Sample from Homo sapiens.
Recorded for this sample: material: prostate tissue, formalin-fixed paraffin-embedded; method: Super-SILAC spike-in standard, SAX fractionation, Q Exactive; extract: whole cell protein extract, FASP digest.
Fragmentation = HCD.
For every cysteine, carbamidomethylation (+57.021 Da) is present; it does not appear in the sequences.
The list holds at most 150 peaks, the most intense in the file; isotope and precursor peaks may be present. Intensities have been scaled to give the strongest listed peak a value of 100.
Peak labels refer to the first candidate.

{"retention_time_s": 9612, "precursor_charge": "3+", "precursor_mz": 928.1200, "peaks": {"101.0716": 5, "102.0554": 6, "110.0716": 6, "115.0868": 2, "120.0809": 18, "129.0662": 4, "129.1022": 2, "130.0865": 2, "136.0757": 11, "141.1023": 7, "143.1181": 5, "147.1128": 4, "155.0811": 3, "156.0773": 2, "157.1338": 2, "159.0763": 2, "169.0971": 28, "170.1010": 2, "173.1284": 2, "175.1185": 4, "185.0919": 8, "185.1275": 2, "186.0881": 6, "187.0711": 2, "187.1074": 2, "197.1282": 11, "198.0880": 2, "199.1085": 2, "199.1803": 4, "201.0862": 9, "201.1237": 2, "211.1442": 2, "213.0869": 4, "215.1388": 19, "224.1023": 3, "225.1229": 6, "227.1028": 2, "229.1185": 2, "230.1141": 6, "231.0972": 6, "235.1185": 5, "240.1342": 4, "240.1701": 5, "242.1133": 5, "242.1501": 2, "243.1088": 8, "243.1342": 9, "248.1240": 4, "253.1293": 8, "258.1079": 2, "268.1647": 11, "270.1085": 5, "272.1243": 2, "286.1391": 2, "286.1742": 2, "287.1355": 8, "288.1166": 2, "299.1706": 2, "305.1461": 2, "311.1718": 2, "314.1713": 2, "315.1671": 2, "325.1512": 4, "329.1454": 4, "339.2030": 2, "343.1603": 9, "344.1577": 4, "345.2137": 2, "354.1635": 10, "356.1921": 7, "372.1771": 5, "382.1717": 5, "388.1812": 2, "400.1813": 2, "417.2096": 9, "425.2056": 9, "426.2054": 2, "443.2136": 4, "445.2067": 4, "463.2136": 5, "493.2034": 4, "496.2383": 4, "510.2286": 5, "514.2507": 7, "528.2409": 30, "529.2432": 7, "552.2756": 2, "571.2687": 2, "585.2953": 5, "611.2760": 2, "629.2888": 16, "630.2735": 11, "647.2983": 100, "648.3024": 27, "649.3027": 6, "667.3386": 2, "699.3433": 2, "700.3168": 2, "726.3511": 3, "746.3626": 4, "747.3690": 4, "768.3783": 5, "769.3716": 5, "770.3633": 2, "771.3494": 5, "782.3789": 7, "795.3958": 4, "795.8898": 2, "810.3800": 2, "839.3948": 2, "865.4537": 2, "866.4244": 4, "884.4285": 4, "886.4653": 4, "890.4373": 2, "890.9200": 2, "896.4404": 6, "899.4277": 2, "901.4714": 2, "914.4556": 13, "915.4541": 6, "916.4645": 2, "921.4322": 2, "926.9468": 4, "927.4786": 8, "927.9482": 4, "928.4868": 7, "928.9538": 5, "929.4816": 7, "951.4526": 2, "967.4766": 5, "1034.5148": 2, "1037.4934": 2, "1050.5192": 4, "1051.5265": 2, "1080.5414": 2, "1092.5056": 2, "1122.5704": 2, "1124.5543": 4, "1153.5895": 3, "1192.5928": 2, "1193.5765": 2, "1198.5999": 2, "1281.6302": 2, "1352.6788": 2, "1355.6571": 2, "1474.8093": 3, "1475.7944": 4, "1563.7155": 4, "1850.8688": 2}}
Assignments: 248.1240: y2 +QT, 305.1461: y3 +G, 463.2136: y5 +GT, 647.2983: y7 +PS, 746.3626: y8 +V, 914.4556: y10 +PA, 243.1342: b2 +EI, 372.1771: b3 +E, 443.2136: b4 +A, 514.2507: b5 +A, 571.2687: b6 +G, 700.3168: b7 +E, 771.3494: b8 +A, 884.4285: b9 +L, 1198.5999: b12 +QSV, 782.3789: b15++ +HEV, 899.4277: b17++ +FS, 230.1141: y2-H2O, 231.0972: y2-NH3, 287.1355: y3-H2O, 288.1166: y3-NH3, 388.1812: y4-H2O, 445.2067: y5-H2O, 629.2888: y7-H2O, 630.2735: y7-NH3, 896.4404: y10-H2O, 967.4766: y11-H2O, 225.1229: b2-H2O, 354.1635: b3-H2O, 425.2056: b4-H2O, 496.2383: b5-H2O, 866.4244: b9-H2O, 890.4373: b17-H2O++, 890.9200: b17-NH3++, 1850.8688: b18-H2O, 102.0554: a1, 215.1388: a2, 129.0662: int. AG, 141.1023: int. AP-CO, 157.1338: int. AL-CO, 159.0763: int. SA, 169.0971: int. AP, 185.0919: int. PS, 185.1275: int. AL, 186.0881: int. GQ, 187.0711: int. GE, 187.1074: int. SV, 197.1282: int. VP, 201.0862: int. EA, 201.1237: int. EV-CO, 224.1023: int. PSG-H2O, 229.1185: int. EV, 240.1342: int. APA, 242.1133: int. PSG, 242.1501: int. LQ, 258.1079: int. AGE, 268.1647: int. PAV, 272.1243: int. EAA, 314.1713: int. IEA, 315.1671: int. QSV, 329.1454: int. EAAG, 339.2030: int. APAV, 343.1603: int. PSGT, 344.1577: int. GTGQ, 400.1813: int. PSGTG, 528.2409: int. PSGTGQ, 101.0716: imm Q, 110.0716: imm H, 120.0809: imm F, 170.1010: int. AP 13C, 426.2054: b4-H2O 13C, 529.2432: int. PSGTGQ 13C, 648.3024: y7 13C, 649.3027: y7 13C2, 747.3690: y8 13C, 915.4541: y10 13C, 916.4645: y10 13C2
Interpretation: EIEAAGEALQSVHEVFSAPAVPSGTGQT
How sure: 99%
Molecular formula: C120H188N32O44
Matched intensity: 69%
Cleavages seen: 17 of 27